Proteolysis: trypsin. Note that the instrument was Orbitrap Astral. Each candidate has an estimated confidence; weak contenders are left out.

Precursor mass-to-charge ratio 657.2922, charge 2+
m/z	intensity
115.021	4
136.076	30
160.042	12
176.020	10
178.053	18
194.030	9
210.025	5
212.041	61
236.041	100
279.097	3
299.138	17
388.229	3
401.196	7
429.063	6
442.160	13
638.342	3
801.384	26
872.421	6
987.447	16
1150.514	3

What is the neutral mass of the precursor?
The value is 1312.570 Da, the product of (m/z − 1.00728) and 2.

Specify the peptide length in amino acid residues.
Peptide length = 11 residues.

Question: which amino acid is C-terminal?
Arginine (R).

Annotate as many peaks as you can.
{"Y immonium": 136.076, "a2": 299.138, "y3": 388.229, "y7²⁺": 401.196, "b3": 442.160, "y7": 801.384, "y8": 872.421, "y9": 987.447, "y10": 1150.514}

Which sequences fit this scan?
YYDAPSNDVNR
Confidence in the match: 0.99
Lower-ranked matches: none close

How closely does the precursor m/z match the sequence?
The theoretical m/z is 657.2915, which gives an error of +1.1 ppm.